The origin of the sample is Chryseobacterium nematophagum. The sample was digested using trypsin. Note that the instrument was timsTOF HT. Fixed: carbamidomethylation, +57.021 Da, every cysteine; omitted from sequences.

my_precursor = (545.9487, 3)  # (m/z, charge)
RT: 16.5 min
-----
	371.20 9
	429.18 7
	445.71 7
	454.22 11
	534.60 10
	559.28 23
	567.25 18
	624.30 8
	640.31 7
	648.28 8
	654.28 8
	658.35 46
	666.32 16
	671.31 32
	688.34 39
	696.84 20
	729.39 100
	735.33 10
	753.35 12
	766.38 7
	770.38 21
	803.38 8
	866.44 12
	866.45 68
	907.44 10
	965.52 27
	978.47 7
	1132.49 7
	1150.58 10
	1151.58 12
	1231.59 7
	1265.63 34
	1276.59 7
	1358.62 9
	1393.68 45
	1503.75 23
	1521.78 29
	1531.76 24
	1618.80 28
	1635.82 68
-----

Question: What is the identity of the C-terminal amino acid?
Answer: Lysine [K].

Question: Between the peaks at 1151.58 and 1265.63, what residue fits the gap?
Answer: The separation is 114.05, consistent with asparagine (N) at residue mass 114.04.

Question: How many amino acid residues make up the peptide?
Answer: 15 amino acid residues.

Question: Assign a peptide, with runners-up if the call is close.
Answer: NKQNADVHAVSNNPK 99%

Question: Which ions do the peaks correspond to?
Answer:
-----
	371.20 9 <b(3)>
	429.18 7 <int(QNAD)>
	445.71 7 <b(8)-NH3^2>
	454.22 11 <b(8)^2>
	534.60 10 <?>
	559.28 23 <y(5)>
	567.25 18 <?>
	624.30 8 <y(12)-H2O^2>
	640.31 7 <?>
	648.28 8 <?>
	654.28 8 <b(6)-NH3>
	658.35 46 <y(6)>
	666.32 16 <?>
	671.31 32 <b(6)>
	688.34 39 <y(13)-H2O^2>
	696.84 20 <?>
	729.39 100 <y(7)>
	735.33 10 <?>
	753.35 12 <b(7)-NH3>
	766.38 7 <?>
	770.38 21 <b(7)>
	803.38 8 <?>
	866.44 12 <?>
	866.45 68 <y(8)>
	907.44 10 <b(8)>
	965.52 27 <y(9)>
	978.47 7 <b(9)>
	1132.49 7 <?>
	1150.58 10 <?>
	1151.58 12 <y(11)>
	1231.59 7 <?>
	1265.63 34 <y(12)>
	1276.59 7 <?>
	1358.62 9 <?>
	1393.68 45 <y(13)>
	1503.75 23 <?>
	1521.78 29 <y(14)>
	1531.76 24 <?>
	1618.80 28 <?>
	1635.82 68 <parent>
-----

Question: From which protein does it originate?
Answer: MBL fold metallo-hydrolase (D1632_16035, A0A3M7L8J4), residues 173 to 187 (shared; other genes: 1).

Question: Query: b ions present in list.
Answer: b3, b6, b7, b8 and b9.

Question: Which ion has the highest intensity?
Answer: Peak at m/z 729.39, assigned y(7): the last 7 residues (AVSNNPK), charge 1+.

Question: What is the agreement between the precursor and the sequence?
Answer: Referenced to the computed m/z of 545.9448, the error is +7.2 ppm.